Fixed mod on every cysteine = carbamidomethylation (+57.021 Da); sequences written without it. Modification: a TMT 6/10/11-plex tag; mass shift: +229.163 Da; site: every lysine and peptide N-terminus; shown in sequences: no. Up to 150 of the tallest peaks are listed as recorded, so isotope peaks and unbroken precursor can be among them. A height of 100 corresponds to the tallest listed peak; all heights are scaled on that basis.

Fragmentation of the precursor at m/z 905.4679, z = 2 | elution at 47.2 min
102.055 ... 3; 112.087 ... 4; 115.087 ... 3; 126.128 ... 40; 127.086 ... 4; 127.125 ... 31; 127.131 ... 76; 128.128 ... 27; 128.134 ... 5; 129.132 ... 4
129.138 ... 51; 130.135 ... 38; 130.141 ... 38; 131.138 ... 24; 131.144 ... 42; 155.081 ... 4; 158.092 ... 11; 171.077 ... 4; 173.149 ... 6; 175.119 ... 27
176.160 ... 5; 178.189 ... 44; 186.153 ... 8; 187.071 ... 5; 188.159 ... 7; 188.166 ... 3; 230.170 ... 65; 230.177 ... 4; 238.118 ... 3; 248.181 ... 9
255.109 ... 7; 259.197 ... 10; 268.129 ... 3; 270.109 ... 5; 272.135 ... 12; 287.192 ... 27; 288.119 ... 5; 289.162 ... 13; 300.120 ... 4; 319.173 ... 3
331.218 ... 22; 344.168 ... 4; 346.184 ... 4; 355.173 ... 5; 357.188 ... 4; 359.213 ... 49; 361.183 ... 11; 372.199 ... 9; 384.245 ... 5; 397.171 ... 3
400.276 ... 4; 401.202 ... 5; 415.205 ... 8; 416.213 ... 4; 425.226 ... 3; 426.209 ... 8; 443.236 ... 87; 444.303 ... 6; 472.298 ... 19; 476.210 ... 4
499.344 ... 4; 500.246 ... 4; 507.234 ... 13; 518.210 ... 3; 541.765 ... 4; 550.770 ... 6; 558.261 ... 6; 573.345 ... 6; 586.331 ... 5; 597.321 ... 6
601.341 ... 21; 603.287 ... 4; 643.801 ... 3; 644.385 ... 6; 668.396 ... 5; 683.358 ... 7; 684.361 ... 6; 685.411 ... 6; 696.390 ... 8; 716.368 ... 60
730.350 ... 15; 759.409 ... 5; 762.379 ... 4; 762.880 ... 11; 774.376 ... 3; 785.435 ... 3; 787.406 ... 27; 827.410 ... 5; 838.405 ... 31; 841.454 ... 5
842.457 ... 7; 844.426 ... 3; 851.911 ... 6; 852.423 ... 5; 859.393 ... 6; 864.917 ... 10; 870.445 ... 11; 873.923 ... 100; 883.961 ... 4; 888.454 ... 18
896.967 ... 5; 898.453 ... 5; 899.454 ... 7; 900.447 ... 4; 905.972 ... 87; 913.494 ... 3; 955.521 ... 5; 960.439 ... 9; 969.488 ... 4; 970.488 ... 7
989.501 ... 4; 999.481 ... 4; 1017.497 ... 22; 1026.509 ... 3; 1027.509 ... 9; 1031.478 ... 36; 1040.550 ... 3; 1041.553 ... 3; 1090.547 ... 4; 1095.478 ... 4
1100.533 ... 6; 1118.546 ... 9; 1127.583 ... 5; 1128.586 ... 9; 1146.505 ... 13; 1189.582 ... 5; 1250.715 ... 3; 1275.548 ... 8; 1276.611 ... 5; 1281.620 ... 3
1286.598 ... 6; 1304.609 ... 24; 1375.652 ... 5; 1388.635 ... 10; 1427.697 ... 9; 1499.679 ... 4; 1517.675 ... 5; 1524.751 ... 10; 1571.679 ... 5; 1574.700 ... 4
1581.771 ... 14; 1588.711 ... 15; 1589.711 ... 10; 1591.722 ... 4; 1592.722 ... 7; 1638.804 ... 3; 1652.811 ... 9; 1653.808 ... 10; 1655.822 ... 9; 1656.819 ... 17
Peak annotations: 175.119: y1, 319.173: y3, 586.331: y6, 841.454: y9, 1040.550: y12, 1127.583: y13, 762.379: y17++, 287.192: b1, 384.245: b2, 683.358: b5, 827.410: b7, 898.453: b8, 969.488: b9, 1026.509: b10, 1281.620: b13, 158.092: y1-NH3, 259.197: a1, 102.055: immonium E, 112.087: immonium R-NH3, 230.170: whole tag, 126.128: reporter, 127.125: reporter, 127.131: reporter, 128.128: reporter, 128.134: reporter, 129.132: reporter, 129.138: reporter, 130.135: reporter, 130.141: reporter, 131.138: reporter, 131.144: reporter, 684.361: b5 iso1, 1041.553: y12 iso1
Peptide call: GPP[Oxidation]GESGAAGPTGPIGSR
Conf.: 40%
Neutral mass: 1808.921 Da

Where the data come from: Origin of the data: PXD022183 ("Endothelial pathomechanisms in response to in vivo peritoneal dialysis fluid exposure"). Species: Homo sapiens. The proteins had been digested by trypsin. Mass spectrometer Q Exactive, fragmentation HCD.